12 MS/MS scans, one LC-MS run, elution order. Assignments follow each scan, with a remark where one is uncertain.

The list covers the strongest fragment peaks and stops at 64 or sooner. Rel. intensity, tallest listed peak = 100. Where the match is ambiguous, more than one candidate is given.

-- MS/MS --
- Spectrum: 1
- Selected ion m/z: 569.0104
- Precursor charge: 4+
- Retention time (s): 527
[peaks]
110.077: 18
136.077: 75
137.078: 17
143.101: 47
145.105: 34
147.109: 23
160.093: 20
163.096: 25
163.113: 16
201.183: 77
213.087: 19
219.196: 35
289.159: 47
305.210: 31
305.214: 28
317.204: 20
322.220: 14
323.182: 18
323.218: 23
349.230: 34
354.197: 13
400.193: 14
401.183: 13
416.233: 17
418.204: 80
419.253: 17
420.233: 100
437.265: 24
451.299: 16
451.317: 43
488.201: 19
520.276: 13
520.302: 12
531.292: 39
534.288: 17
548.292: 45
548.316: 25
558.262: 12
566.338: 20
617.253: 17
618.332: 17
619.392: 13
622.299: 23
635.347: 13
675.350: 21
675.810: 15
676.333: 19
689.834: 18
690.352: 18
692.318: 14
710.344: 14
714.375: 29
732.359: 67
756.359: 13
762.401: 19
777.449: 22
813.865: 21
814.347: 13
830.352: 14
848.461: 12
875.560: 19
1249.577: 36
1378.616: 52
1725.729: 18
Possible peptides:
1) [iTRAQ8plex]-DQVN[Deamidated]DRTDEYGGSLENR (prob. 0.95)
Peaks accounted for: Y immonium (136.077); Y immonium 13C (137.078); y2 (289.159); tag ion (305.214); y3-H2O (400.193); y3-NH3 (401.183); y3 (418.204); b1 (420.233); a2 (520.302); y4 (531.292); b2 (548.292); y5 (618.332); a3 (619.392); y6 (675.350); b9²⁺ (689.834); y7-H2O (714.375); y7 (732.359); y13²⁺ (756.359); b4 (762.401); y14²⁺ (813.865); b8 (1249.577); b9 (1378.616); y15 (1725.729)

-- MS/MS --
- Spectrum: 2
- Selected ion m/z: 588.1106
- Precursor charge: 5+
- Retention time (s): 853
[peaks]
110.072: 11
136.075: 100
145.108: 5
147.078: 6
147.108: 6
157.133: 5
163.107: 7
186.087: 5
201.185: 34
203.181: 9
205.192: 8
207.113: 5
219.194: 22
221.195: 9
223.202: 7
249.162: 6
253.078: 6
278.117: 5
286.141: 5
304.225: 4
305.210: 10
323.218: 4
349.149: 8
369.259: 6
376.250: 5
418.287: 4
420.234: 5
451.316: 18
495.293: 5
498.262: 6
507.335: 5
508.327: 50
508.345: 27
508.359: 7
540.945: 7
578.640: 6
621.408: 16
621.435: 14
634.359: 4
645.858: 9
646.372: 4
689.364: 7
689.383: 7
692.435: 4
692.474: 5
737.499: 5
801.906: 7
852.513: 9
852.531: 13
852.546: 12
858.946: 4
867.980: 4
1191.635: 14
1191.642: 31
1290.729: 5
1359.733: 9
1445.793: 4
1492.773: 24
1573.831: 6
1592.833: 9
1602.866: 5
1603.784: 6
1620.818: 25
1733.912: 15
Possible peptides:
1) [iTRAQ8plex]-K[iTRAQ8plex]DHSDVSN[Deamidated]QLYANYAIGK[iTRAQ8plex] (prob. 0.70)
2) [iTRAQ8plex]-K[iTRAQ8plex]DHSDVSNQ[Deamidated]LYANYAIGK[iTRAQ8plex] (prob. 0.15)
3) [iTRAQ8plex]-K[iTRAQ8plex]DHSDVSNQLYANYAIGK[iTRAQ8plex] picked at isotope +1 (prob. 0.05)
Peaks accounted for (first sequence): H immonium (110.072); Y immonium (136.075); internal AN (186.087); tag ion (305.210); internal YAN (349.149); b1²⁺ (369.259); y1 (451.316); b3²⁺ (495.293); b8³⁺ (498.262); y2 (508.345); b9³⁺ (540.945); b10³⁺ (578.640); y3 (621.435); b6²⁺ (645.858); b7²⁺ (689.383); y4 (692.474); b1 (737.499); b9-H2O²⁺ (801.906); b2 (852.546); b10-NH3²⁺ (858.946); b5 (1191.642); b6 (1290.729); b7-H2O (1359.733); b8 (1492.773); a9 (1592.833); b9-H2O (1602.866); b9-NH3 (1603.784); b9 (1620.818); b10 (1733.912)

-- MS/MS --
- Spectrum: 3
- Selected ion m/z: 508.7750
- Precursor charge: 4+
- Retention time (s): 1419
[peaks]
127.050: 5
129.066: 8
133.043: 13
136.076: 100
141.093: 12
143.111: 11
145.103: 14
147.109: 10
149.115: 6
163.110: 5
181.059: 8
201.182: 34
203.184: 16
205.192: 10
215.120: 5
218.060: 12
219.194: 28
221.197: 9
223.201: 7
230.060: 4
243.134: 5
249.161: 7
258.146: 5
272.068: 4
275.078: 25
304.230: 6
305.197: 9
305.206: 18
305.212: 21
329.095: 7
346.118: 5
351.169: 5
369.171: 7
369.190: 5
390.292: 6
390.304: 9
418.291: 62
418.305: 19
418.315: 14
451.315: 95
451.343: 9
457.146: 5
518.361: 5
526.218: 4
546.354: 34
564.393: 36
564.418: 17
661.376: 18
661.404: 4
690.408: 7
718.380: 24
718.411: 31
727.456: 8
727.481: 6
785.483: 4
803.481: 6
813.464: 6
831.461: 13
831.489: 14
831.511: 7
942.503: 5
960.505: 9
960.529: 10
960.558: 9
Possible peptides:
1) [iTRAQ8plex]-LQN[Deamidated]GLEC[Carbamidomethyl]GGAYLK[iTRAQ8plex] (prob. 0.98)
Peaks accounted for: internal GA (129.066); C(cam) immonium (133.043); Y immonium (136.076); internal C[Carbamidomethyl]G (218.060); internal LE (243.134); internal C[Carbamidomethyl]GG (275.078); tag ion (305.212); internal C[Carbamidomethyl]GGA (346.118); a1 (390.304); b1 (418.291); y1 (451.315); a2 (518.361); b2 (546.354); y2 (564.393); b3 (661.376); a4 (690.408); b4 (718.411); y3 (727.456); a5 (803.481); b5-H2O (813.464); b5 (831.489); b6-H2O (942.503); b6 (960.529)

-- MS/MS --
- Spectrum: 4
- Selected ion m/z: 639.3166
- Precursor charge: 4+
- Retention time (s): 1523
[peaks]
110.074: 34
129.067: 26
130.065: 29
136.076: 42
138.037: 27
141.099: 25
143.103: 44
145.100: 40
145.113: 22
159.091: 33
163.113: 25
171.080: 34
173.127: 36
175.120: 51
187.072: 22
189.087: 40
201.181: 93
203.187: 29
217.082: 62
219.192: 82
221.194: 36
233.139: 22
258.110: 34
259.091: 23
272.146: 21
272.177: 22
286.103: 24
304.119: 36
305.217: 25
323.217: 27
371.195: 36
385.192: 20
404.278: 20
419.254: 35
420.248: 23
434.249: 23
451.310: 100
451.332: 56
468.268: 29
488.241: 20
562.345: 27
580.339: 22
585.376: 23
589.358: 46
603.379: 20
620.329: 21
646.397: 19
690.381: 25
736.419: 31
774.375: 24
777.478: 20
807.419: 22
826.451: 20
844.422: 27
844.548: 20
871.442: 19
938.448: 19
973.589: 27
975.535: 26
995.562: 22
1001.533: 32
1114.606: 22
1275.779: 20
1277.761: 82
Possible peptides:
1) TDSLADALAIAQHHDAVSGTEK[iTRAQ8plex] (prob. 0.90)
Peaks accounted for: H immonium (110.074); a2 (189.087); b2 (217.082); b3-H2O (286.103); b3 (304.119); tag ion (305.217); y1 (451.310); b5 (488.241); y2-H2O (562.345); y2 (580.339); y7 (995.562)

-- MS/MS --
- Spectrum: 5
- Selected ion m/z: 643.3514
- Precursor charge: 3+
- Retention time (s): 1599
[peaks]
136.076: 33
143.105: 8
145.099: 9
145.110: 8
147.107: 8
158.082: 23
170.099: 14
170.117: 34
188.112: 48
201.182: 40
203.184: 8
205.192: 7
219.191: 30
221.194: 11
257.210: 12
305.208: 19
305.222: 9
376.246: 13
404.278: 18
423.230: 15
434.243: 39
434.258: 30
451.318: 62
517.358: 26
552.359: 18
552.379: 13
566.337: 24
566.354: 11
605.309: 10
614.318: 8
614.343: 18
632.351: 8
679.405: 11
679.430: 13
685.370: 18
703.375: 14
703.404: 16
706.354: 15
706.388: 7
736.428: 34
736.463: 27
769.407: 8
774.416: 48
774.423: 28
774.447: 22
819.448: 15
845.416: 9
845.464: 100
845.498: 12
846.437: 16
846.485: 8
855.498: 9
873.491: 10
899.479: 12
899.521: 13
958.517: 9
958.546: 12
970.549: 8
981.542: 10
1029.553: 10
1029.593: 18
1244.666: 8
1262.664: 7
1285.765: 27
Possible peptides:
1) [iTRAQ8plex]-EPTAAAIAYGLDK[iTRAQ8plex] (prob. 0.99)
Peaks accounted for: Y immonium (136.076); tag ion (305.208); b1 (434.258); y1 (451.318); y2 (566.337); b3-H2O (614.343); b3 (632.351); y3 (679.430); b4-H2O (685.370); b4 (703.404); y4 (736.463); b5 (774.423); b6 (845.464); y5 (899.521); b7 (958.546); y6 (970.549); b8 (1029.593)

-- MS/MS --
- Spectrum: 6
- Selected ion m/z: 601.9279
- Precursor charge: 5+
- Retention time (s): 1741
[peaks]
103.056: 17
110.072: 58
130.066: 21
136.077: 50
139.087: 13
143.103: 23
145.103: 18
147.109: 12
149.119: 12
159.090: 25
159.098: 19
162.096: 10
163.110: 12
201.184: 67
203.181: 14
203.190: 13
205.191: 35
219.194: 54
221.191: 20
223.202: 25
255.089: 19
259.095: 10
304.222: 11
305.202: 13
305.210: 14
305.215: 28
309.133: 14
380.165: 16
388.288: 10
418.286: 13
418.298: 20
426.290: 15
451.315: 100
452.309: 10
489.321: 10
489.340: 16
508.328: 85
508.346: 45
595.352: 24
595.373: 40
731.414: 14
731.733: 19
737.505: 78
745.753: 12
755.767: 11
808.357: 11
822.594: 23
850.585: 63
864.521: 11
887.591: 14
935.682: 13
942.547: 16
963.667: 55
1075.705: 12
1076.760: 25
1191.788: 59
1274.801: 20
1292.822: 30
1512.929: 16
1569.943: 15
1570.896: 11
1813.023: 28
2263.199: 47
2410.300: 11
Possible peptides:
1) [iTRAQ8plex]-K[iTRAQ8plex]IIIDTYGGWGAHGGGAFSGK[iTRAQ8plex] picked at isotope +1 (prob. 0.99)
Peaks accounted for: H immonium (110.072); Y immonium (136.077); W immonium (159.090); tag ion (305.210); internal HGGG (309.133); y1 (451.315); y2 (508.346); y3 (595.373); b16³⁺ (731.414); b1 (737.505); a2 (822.594); b2 (850.585); a3 (935.682); b12²⁺ (942.547); b3 (963.667); b4 (1076.760); b5 (1191.788); b6-H2O (1274.801); b6 (1292.822); b8 (1512.929); b9 (1569.943); b11 (1813.023); b17 (2263.199); b18 (2410.300)

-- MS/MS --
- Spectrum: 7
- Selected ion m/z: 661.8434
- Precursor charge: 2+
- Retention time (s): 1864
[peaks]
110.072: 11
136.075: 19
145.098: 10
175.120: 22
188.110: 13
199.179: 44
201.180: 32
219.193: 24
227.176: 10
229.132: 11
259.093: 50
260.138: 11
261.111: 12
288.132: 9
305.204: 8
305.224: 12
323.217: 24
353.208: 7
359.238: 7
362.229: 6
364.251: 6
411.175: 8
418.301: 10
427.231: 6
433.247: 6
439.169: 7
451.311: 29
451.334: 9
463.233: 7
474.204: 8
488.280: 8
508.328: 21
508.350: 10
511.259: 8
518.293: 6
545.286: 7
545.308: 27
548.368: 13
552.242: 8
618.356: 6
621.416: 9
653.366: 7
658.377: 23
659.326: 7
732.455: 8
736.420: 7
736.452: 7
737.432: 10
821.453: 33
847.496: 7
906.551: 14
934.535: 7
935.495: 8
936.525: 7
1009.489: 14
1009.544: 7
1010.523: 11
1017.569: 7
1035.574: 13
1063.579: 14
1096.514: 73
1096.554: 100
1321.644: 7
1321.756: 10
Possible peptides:
1) LISGMYLGEIAR (prob. 0.99)
Peaks accounted for: Y immonium (136.075); y1 (175.120); a2 (199.179); b2 (227.176); y2-NH3 (229.132); b4-H2O (353.208); y3 (359.238); internal SGMY (439.169); y4 (488.280); y5 (545.308); p-NH3²⁺ (653.366); y6 (658.377); y7 (821.453); y8-NH3 (935.495); y9 (1009.489); y10 (1096.554)

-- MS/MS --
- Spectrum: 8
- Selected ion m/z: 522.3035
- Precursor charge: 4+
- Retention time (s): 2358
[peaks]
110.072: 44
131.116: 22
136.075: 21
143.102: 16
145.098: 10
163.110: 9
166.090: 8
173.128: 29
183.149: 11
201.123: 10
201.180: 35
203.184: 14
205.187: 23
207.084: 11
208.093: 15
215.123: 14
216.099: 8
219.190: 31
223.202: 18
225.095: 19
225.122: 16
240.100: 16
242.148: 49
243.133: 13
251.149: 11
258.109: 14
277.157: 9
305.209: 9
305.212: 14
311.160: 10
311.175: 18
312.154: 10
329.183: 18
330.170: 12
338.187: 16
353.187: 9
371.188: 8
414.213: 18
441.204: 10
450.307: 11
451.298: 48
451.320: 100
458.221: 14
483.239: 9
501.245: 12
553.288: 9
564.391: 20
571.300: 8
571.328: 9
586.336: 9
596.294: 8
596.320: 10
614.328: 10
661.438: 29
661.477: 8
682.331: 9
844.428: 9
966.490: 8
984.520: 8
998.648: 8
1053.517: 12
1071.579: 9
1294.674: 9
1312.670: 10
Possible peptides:
1) IQSLEQIYLHSLPIK[iTRAQ8plex] (prob. 0.99)
Peaks accounted for: H immonium (110.072); Y immonium (136.075); b2-NH3 (225.122); b2 (242.148); tag ion (305.209); b3-H2O (311.175); b3-NH3 (312.154); b3 (329.183); internal LEQ (371.188); internal YLH (414.213); y1 (451.320); internal QSLE (458.221); internal YLHS (501.245); b5-H2O (553.288); y2 (564.391); b5 (571.300); y3 (661.438); b6-NH3 (682.331); y6 (998.648); b9-NH3 (1071.579); b11-H2O (1294.674); b11 (1312.670)

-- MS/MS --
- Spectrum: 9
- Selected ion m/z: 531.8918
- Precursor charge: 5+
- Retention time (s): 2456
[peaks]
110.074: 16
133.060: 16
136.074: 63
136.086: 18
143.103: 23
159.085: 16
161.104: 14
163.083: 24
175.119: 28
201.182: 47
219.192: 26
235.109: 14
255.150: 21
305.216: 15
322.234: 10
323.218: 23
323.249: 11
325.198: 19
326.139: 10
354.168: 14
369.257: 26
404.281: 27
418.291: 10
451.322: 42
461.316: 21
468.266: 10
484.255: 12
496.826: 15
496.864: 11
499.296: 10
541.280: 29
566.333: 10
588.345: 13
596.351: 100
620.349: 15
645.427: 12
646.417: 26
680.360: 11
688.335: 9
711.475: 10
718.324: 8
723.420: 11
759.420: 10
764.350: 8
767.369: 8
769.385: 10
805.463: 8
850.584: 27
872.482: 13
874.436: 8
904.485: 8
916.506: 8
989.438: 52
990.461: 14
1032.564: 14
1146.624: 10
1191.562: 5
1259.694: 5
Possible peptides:
1) [iTRAQ8plex]-K[iTRAQ8plex]LAALADLYVN[Deamidated]DAFGTAHR (prob. 0.75)
2) [iTRAQ8plex]-K[iTRAQ8plex]LAALADLYVNDAFGTAHR picked at isotope +1 (prob. 0.15)
Deamidation and a 13C precursor both add about 1 Da.
Peaks accounted for (first sequence): H immonium (110.074); Y immonium (136.074); y1 (175.119); tag ion (305.216); b1²⁺ (369.257); b3²⁺ (461.316); y4 (484.255); b4²⁺ (496.826); y5 (541.280); b7²⁺ (646.417); y6 (688.335); y7 (759.420); y14-NH3²⁺ (767.369); b2 (850.584); y8 (874.436); y9 (989.438)

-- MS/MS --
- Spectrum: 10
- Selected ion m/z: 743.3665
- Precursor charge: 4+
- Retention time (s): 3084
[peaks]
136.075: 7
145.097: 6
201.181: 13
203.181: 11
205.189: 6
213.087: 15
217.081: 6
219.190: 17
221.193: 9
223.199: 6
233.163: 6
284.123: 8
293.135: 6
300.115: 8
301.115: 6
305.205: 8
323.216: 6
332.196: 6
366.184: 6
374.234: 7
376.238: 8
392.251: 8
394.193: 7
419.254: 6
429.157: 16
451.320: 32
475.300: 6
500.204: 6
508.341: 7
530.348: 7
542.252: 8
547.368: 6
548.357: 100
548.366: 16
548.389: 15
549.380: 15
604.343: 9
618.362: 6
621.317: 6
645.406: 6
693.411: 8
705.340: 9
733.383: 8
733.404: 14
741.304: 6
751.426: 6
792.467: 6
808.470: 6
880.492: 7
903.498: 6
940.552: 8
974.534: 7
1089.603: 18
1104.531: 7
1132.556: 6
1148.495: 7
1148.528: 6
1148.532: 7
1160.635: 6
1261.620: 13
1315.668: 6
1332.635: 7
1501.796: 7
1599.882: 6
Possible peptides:
1) [iTRAQ8plex]-AVEELGAGEILLNC[Carbamidomethyl]IDC[Carbamidomethyl]DGQGK[iTRAQ8plex] picked at isotope +1 (prob. 0.65)
2) [iTRAQ8plex]-AVEELGAGEILLN[Deamidated]C[Carbamidomethyl]IDC[Carbamidomethyl]DGQGK[iTRAQ8plex] (prob. 0.30)
Deamidation and a 13C precursor both add about 1 Da.
Peaks accounted for (first sequence): tag ion (305.205); b1 (376.238); y1 (451.320); b2 (475.300); y2 (508.341); y7²⁺ (542.252); b3 (604.343); y4 (693.411); b4 (733.404); y5 (808.470); b6 (903.498); b7 (974.534); b9 (1160.635)

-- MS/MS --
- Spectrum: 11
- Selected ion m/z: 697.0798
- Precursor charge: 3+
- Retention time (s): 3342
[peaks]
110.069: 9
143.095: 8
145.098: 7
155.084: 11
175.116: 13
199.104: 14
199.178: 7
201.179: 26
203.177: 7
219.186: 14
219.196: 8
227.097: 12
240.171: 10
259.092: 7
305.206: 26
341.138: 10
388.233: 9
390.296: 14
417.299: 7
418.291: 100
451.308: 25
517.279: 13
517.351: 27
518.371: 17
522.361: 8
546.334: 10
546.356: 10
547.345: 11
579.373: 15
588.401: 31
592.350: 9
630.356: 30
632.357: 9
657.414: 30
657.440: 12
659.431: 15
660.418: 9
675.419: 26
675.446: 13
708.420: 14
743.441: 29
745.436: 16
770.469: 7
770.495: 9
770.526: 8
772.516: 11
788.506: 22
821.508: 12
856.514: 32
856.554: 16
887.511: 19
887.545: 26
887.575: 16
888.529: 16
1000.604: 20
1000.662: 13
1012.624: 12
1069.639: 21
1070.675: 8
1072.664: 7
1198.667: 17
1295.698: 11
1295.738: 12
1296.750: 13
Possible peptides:
1) [iTRAQ8plex]-IQLLDLPGIIEGAK[iTRAQ8plex] picked at isotope +1 (prob. 0.90)
Peaks accounted for: tag ion (305.206); a1 (390.296); b1 (418.291); y1 (451.308); a2 (518.371); y2 (522.361); b2 (546.356); y3 (579.373); y9-H2O²⁺ (592.350); b3 (659.431); y4 (708.420); b4 (772.516); y5 (821.508); b5 (887.545); b6 (1000.662); y8-H2O (1070.675)

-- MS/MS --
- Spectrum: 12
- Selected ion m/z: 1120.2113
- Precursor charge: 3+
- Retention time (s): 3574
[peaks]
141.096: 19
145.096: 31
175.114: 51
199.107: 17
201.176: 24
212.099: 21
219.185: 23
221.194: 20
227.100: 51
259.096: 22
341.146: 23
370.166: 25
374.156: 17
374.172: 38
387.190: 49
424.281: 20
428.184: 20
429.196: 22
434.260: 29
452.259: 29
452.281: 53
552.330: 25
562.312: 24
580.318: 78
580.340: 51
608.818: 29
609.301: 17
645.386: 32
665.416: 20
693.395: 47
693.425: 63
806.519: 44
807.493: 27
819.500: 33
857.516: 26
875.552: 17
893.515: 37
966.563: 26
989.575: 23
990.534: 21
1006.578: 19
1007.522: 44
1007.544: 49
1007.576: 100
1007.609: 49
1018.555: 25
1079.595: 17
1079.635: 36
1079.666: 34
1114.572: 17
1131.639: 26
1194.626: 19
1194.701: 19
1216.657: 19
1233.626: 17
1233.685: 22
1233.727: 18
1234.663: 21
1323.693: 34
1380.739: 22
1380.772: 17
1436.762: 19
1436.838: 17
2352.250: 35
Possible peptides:
1) [iTRAQ8plex]-EQTLNQLLTEM[Oxidation]DGFDSNSAVIVLGATNR picked at isotope +2 (prob. 0.25)
2) [iTRAQ8plex]-EQTLNQLLTEM[Oxidation]DGFDSNSAVIVLGATN[Deamidated]R picked at isotope +1 (prob. 0.25)
3) [iTRAQ8plex]-ELLGFNTQDQC[Carbamidomethyl]ISVAPEALSRHNNGQR (prob. 0.15)
4) [iTRAQ8plex]-EQTLNQLLTEM[Oxidation]DGFDSN[Deamidated]SAVIVLGATNR picked at isotope +1 (prob. 0.05)
Peaks accounted for (first sequence): b1 (434.260); b2 (562.312); b6 (1018.555); b7 (1131.639)

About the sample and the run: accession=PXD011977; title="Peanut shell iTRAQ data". The sample was prepared from Arachis hypogaea. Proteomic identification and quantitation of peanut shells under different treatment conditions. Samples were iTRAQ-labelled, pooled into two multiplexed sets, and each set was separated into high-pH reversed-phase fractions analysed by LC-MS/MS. The sample: run type: fraction series; material: shell; extract: high-pH reversed-phase peptide fraction; itraq channels: mixed treatment conditions. Cleaved with trypsin. Instrument | TripleTOF 5600.